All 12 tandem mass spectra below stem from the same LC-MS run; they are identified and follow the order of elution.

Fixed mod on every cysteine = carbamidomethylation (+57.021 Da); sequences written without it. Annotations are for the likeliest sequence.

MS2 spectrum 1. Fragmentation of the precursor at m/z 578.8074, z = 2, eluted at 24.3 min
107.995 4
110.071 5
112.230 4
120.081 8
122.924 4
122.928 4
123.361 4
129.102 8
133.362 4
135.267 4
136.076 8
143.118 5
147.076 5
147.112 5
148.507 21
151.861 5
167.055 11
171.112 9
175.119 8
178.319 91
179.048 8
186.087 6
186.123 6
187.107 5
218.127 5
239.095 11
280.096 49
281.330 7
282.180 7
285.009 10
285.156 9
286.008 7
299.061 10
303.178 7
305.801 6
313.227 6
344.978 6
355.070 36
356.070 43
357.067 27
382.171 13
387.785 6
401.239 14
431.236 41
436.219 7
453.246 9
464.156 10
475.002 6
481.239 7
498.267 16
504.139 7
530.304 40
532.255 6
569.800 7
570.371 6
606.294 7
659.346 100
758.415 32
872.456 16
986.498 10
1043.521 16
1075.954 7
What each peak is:
175.119  y1 +R
303.178  y3 +GA
431.236  y5 +GA
530.304  y6 +V
659.346  y7 +E
758.415  y8 +V
872.456  y9 +N
986.498  y10 +N
1043.521  y11 +G
171.112  b2 +LG
285.156  b3 +N
498.267  b5 +NV
382.171  b4-NH3
481.239  b5-NH3
143.118  a2
569.800  precursor-H2O^2
186.087  internal-GAG
Peptide: LGNNVEVGAGAR - secure

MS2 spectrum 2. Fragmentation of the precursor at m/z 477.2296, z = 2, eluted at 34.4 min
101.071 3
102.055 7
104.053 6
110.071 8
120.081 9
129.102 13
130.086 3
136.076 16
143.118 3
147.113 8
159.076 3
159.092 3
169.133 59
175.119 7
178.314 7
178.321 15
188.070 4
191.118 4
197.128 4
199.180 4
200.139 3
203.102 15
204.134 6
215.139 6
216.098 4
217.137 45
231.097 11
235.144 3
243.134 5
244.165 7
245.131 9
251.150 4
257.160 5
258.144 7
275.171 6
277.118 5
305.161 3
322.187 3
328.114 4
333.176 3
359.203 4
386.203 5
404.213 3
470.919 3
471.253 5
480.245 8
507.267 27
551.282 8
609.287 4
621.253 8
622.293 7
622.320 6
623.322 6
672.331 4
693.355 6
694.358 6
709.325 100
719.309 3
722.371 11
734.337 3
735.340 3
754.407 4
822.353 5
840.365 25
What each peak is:
175.119  y1 +R
322.187  y2 +F
507.267  y4 +AN
622.293  y5 +D
709.325  y6 +S
840.365  y7 +M
245.131  b2 +LM
305.161  y2-NH3
822.353  y7-H2O
217.137  a2
104.053  Imm-M
120.081  Imm-F
Peptide: LMSDANFR - secure
Probable second peptide in the scan: M[Oxidation]KDTELAAFEQK, 3+, precursor 476.23. Ions: y1 147.113, y2 275.171, y3 404.213, y4 551.282, b5 621.253, y5 622.320, y6 693.355, b6 734.337

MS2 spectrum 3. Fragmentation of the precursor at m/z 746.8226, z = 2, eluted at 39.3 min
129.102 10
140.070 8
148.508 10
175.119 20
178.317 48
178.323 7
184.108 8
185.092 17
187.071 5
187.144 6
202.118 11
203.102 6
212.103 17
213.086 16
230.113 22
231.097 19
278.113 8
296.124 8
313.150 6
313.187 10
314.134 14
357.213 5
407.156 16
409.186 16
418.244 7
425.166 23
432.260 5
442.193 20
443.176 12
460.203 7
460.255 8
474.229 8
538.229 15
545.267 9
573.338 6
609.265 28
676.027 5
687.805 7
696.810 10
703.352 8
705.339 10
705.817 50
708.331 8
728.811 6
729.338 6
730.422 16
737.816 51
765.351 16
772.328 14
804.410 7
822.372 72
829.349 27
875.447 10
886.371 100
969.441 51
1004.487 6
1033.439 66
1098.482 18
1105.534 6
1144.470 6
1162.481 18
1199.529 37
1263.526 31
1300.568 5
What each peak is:
175.119  y1 +R
409.186  y3 +SM[Oxidation]
538.229  y4 +E
609.265  y5 +A
772.328  y6 +Y
829.349  y7 +G
886.371  y8 +G
1033.439  y9 +F
1162.481  y10 +E
1263.526  y11 +T
230.113  b2 +QT
460.203  b4 +TE
474.229  y4-CH4SO
545.267  y5-CH4SO
708.331  y6-CH4SO
765.351  y7-CH4SO
822.372  y8-CH4SO
969.441  y9-CH4SO
1098.482  y10-CH4SO
1144.470  y10-H2O
1199.529  y11-CH4SO
212.103  b2-H2O
213.086  b2-NH3
313.150  b3-H2O
314.134  b3-NH3
442.193  b4-H2O
443.176  b4-NH3
202.118  a2
737.816  precursor-H2O^2
185.092  internal-TT-H2O
203.102  internal-TT
231.097  internal-TE
278.113  internal-GGY
Peptide: QTTEFGGYAESM[Oxidation]R - secure

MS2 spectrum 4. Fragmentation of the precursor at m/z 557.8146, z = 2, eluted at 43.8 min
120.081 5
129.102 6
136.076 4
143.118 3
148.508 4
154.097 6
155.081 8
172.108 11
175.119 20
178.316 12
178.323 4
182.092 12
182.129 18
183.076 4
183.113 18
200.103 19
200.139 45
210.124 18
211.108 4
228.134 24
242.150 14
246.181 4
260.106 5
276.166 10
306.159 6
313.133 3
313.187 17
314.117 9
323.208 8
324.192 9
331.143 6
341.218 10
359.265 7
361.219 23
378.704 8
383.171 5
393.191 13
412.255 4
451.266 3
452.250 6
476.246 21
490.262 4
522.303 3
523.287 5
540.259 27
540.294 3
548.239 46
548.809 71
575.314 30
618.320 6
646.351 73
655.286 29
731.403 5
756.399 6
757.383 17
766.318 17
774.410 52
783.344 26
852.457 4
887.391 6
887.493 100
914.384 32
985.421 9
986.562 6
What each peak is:
175.119  y1 +R
361.219  y3 +SV
476.246  y4 +D
575.314  y5 +V
646.351  y6 +A
774.410  y7 +Q
887.493  y8 +L
986.562  y9 +V
228.134  b2 +QV
341.218  b3 +L
756.399  y7-H2O
757.383  y7-NH3
378.704  y7-H2O^2
210.124  b2-H2O
211.108  b2-NH3
323.208  b3-H2O
324.192  b3-NH3
451.266  b4-H2O
452.250  b4-NH3
522.303  b5-H2O
523.287  b5-NH3
200.139  a2
548.809  precursor-H2O^2
242.150  internal-LQ
313.187  internal-LQA
412.255  internal-VLQA
Peptide: QVLQAVDSVR - secure
Probable second peptide in the scan: QAMQDFSMR, 2+, precursor 557.24. Ions: b2 200.103, y2 306.159, b3 331.143, y3 393.191, y4 540.259, y5 655.286, y6 783.344, y7 914.384, y8 985.421

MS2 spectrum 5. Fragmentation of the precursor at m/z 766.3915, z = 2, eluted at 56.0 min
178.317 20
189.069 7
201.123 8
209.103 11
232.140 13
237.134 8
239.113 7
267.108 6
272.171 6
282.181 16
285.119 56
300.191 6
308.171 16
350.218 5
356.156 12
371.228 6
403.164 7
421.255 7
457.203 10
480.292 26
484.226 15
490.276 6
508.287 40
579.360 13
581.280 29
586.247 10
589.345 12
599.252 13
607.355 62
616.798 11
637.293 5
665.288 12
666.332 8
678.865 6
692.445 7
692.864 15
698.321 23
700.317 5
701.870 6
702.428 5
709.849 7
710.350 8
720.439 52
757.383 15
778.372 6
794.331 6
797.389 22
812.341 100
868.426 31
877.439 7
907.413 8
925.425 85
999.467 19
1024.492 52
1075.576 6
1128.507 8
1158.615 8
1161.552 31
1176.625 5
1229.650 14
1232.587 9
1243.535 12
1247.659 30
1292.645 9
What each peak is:
285.119  y2 +HE
356.156  y3 +A
457.203  y4 +T
586.247  y5 +E
812.341  y7 +PE
925.425  y8 +L
1024.492  y9 +V
1161.552  y10 +H
581.280  y10^2
1232.587  y11 +A
616.798  y11^2
666.332  y12^2 +V
709.849  y13^2 +S
201.123  b2 +LS
300.191  b3 +V
371.228  b4 +A
508.287  b5 +H
607.355  b6 +V
720.439  b7 +L
1075.576  b10 +PEE
1176.625  b11 +T
1247.659  b12 +A
692.864  b13^2 +H
267.108  y2-H2O
794.331  y7-H2O
907.413  y8-H2O
282.181  b3-H2O
490.276  b5-H2O
589.345  b6-H2O
702.428  b7-H2O
1158.615  b11-H2O
1229.650  b12-H2O
480.292  a5
579.360  a6
692.445  a7
757.383  precursor-H2O^2
209.103  internal-AH
237.134  internal-HV
308.171  internal-VAH
350.218  internal-HVL
421.255  internal-AHVL
665.288  internal-PEETAH
710.350  y13^2+i
Peptide: LSVAHVLPEETAHE - secure

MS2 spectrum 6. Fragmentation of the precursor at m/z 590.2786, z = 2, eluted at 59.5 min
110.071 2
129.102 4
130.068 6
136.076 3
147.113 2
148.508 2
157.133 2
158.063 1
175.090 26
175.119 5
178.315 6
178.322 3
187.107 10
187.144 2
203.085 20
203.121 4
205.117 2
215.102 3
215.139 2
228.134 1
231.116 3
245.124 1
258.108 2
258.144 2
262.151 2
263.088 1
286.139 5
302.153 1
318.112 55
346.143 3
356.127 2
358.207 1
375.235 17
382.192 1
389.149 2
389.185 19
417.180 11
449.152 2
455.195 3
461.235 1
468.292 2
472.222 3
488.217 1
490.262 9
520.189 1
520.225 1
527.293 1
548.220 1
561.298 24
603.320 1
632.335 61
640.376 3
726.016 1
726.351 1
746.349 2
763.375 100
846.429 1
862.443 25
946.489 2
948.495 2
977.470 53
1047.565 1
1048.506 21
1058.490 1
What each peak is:
175.119  y1 +R
262.151  y2 +S
375.235  y3 +L
490.262  y4 +D
561.298  y5 +A
632.335  y6 +A
763.375  y7 +M
382.192  y7^2
862.443  y8 +V
977.470  y9 +D
1048.506  y10 +A
203.085  b2 +MA
318.112  b3 +D
417.180  b4 +V
548.220  b5 +M
245.124  y2-NH3
358.207  y3-NH3
746.349  y7-NH3
175.090  a2
389.185  a4
520.225  a5
187.107  internal-DV-CO
203.121  internal-VM-CO
215.102  internal-DV
231.116  internal-VM
258.108  internal-AAD
286.139  internal-ADV
302.153  internal-VMA
346.143  internal-DVM
389.149  internal-MAAD
Peptide: MADVMAADLSR - secure

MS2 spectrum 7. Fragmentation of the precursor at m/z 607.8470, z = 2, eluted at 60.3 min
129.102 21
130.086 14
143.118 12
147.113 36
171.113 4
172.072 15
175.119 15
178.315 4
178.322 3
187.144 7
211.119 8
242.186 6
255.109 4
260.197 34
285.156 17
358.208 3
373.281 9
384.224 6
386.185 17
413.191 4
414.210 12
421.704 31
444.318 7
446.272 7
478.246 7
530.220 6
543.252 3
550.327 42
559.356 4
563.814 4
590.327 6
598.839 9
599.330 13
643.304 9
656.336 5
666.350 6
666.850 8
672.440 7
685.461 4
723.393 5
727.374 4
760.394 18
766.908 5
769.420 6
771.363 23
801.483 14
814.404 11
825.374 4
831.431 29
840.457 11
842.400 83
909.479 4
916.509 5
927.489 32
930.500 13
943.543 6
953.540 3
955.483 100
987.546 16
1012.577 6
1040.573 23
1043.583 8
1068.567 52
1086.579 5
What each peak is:
175.119  y1 +R
446.272  y4 +ASL
559.356  y5 +I
672.440  y6 +L
801.483  y7 +E
916.509  y8 +D
987.546  y9 +A
414.210  b4
543.252  b5 +E
656.336  b6 +L
769.420  b7 +I
840.457  b8 +A
927.489  b9 +S
1040.573  b10 +L
358.208  y3-NH3
563.814  y10-NH3^2
211.119  b2-NH3
909.479  b9-H2O
1012.577  a10
598.839  precursor-H2O^2
599.330  precursor-NH3^2
Peptide: ARADELIASLR - secure
Probable second peptide in the scan: DREELQALLK, 2+, precursor 607.84. Ions: y1 147.113, y2 260.197, y3 373.281, y4 444.318, b4 530.220, b5 643.304, y6 685.461, b6 771.363, b7 842.400, y8 943.543, b8 955.483, b9 1068.567

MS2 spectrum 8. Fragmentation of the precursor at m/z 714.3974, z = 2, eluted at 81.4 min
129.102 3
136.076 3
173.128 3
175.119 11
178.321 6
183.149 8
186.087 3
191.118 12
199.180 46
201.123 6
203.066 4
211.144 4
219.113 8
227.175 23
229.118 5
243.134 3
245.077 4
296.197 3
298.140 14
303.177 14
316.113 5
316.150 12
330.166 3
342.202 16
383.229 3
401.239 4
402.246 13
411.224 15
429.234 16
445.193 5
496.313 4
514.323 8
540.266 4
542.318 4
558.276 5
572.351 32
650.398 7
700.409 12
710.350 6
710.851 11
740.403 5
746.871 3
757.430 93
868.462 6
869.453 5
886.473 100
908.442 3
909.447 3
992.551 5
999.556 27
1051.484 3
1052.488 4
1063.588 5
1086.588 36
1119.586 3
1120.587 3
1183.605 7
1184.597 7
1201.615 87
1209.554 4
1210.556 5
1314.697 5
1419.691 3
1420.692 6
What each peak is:
175.119  y1 +R
303.177  y2 +Q
402.246  y3 +V
572.351  y5 +GL
700.409  y6 +Q
757.430  y7 +G
886.473  y8 +E
999.556  y9 +L
1086.588  y10 +S
1201.615  y11 +D
1314.697  y12 +L
227.175  b2 +LL
342.202  b3 +D
429.234  b4 +S
542.318  b5 +L
740.403  y7-NH3
868.462  y8-H2O
869.453  y8-NH3
1183.605  y11-H2O
1184.597  y11-NH3
411.224  b4-H2O
199.180  a2
401.239  a4
514.323  a5
173.128  internal-SL-CO
186.087  internal-GQ
201.123  internal-SL
203.066  internal-DS
229.118  internal-LD
243.134  internal-LE
298.140  internal-LDS-H2O
316.150  internal-LDS
330.166  internal-SLE
445.193  internal-DSLE
Peptide: LLDSLEGQGLVQR - secure

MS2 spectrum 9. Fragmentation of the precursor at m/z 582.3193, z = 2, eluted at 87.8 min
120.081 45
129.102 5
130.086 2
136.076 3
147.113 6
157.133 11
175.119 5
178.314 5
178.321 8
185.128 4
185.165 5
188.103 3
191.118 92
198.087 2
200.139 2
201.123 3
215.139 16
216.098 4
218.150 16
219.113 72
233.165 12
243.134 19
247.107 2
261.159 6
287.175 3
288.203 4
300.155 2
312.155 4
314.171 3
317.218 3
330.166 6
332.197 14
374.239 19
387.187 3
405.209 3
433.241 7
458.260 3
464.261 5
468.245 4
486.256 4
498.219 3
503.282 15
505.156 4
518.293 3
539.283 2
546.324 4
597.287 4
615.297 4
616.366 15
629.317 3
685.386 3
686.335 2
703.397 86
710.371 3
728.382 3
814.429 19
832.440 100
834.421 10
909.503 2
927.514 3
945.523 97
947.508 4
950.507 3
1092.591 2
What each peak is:
147.113  y1 +K
218.150  y2 +A
317.218  y3 +V
374.239  y4 +G
503.282  y5 +E
616.366  y6 +L
832.440  y8 +DT
945.523  y9 +L
1092.591  y10 +F
219.113  b2 +AF
332.197  b3 +L
129.102  y1-H2O
130.086  y1-NH3
200.139  y2-H2O
201.123  y2-NH3
486.256  y5-NH3
814.429  y8-H2O
927.514  y9-H2O
464.261  y9-H2O^2
191.118  a2
215.139  internal-TL
233.165  internal-FL-CO
243.134  internal-LE
261.159  internal-FL
300.155  internal-LEG
312.155  internal-LDT-H2O
330.166  internal-LDT
120.081  Imm-F
Peptide: AFLDTLEGVAK - secure

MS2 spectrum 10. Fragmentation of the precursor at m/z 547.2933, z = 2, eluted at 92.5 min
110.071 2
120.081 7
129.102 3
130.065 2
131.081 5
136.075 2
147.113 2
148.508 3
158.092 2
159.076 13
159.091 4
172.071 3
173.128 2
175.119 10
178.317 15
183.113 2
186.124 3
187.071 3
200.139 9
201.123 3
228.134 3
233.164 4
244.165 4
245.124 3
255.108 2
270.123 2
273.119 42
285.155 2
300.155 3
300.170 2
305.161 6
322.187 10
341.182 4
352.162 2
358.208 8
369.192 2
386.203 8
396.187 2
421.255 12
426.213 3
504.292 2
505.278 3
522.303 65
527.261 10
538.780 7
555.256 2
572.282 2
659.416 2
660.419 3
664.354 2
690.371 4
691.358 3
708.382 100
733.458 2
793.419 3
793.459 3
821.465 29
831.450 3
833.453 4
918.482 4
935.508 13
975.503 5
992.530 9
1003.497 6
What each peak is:
175.119  y1 +R
322.187  y2 +F
421.255  y3 +V
522.303  y4 +T
708.382  y5 +W
821.465  y6 +L
935.508  y7 +N
992.530  y8 +G
159.076  b2 +TG
273.119  b3 +N
386.203  b4 +L
572.282  b5 +W
158.092  y1-NH3
305.161  y2-NH3
504.292  y4-H2O
505.278  y4-NH3
690.371  y5-H2O
691.358  y5-NH3
918.482  y7-NH3
975.503  y8-NH3
255.108  b3-H2O
555.256  b5-NH3
131.081  a2
245.124  a3
358.208  a4
538.780  precursor-NH3^2
172.071  internal-GN
173.128  internal-TV-CO
183.113  internal-TV-H2O
200.139  internal-NL-CO
201.123  internal-TV
228.134  internal-NL
285.155  internal-GNL
300.170  internal-LW
120.081  Imm-F
159.091  Imm-W
Peptide: TGNLWTVFR - secure

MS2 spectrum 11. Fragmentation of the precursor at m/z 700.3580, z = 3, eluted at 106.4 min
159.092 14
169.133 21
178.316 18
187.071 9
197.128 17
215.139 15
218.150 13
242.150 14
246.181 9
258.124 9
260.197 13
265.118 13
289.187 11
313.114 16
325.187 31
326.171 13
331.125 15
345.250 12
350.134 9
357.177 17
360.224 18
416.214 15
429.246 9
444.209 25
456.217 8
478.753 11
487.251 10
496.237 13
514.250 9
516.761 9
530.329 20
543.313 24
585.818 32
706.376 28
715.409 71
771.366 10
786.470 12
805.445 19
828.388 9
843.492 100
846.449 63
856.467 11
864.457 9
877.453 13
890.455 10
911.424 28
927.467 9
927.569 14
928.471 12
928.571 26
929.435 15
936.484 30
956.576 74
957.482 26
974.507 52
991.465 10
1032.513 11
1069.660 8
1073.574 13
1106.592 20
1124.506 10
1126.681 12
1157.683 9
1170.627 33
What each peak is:
218.150  y2 +AK
289.187  y3 +A
360.224  y4 +A
530.329  y6 +GI
715.409  y8 +GQ
846.449  y9 +M
974.507  y10 +Q
1073.574  y11 +V
1170.627  y12 +P
585.818  y12^2
258.124  b2 +WA
771.366  b7
828.388  b8 +G
929.435  b9 +T
957.482  y10-NH3
911.424  b9-H2O
242.150  internal-GIA
325.187  internal-PVQ
159.092  Imm-W
Peptide: WAEELAAGTPVQMGQGIAAAK - secure

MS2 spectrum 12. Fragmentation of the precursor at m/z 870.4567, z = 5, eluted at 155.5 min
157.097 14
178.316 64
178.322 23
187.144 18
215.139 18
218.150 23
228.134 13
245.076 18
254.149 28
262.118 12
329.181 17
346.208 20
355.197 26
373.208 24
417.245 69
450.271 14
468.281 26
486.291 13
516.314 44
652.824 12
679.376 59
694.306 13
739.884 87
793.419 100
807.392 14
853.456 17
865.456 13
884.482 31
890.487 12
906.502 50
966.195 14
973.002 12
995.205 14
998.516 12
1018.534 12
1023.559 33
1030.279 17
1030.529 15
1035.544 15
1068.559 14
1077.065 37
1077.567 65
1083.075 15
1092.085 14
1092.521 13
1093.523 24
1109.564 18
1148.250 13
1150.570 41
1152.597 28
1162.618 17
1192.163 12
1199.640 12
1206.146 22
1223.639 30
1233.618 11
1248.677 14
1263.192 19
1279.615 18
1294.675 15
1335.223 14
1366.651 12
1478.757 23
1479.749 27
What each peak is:
218.150  y2 +AK
346.208  y3 +Q
417.245  y4 +A
516.314  y5 +V
679.376  y6 +Y
793.419  y7 +N
906.502  y8 +L
1035.544  y9 +E
1150.570  y10 +D
1279.615  y11 +E
1366.651  y12 +S
373.208  b4
486.291  b5 +L
1148.250  b32^3
329.181  y3-NH3
254.149  b3-H2O
355.197  b4-H2O
468.281  b5-H2O
Peptide: ASITLVDTNLTHIWKPLLHEVAAGSLNSSEDELNYVAQAK - probable

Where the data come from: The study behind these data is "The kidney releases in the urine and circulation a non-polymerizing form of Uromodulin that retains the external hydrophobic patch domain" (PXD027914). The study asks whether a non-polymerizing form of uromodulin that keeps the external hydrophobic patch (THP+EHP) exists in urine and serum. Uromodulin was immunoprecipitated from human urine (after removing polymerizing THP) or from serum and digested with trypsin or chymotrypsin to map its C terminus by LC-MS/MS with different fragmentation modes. Experimental condition: organism: Homo sapiens; method: Orbitrap Fusion Lumos, trypsin digest, EThcD. The sample was digested using trypsin. Fragmentation mode: HCD.